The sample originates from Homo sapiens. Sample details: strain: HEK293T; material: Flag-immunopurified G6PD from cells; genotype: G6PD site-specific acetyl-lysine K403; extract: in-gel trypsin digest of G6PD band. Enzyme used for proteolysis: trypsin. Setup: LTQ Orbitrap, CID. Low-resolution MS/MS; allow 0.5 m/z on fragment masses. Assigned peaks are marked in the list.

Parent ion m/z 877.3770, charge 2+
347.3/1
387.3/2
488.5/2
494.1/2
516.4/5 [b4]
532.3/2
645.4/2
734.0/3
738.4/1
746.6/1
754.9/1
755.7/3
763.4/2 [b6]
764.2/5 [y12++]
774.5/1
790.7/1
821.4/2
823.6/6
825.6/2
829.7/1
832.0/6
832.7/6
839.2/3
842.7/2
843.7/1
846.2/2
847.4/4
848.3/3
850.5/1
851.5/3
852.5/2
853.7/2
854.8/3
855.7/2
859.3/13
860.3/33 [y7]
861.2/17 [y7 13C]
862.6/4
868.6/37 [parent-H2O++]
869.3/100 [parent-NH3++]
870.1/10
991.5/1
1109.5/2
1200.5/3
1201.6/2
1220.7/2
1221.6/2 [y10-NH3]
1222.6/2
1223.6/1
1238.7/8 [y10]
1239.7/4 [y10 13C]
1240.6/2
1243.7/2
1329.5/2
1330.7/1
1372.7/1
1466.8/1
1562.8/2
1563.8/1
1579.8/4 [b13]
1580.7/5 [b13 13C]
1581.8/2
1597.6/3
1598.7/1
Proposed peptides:
1. NIHESC(cam)MSQIGWNR + a sodium ion in place of a proton (+21.982 Da) (site open): probable, 90%
Protein: Glucose-6-phosphate 1-dehydrogenase (G6PD, P11413); Protein positions: 153-166; Organism: Homo sapiens; Precursor neutral mass: 1752.739 Da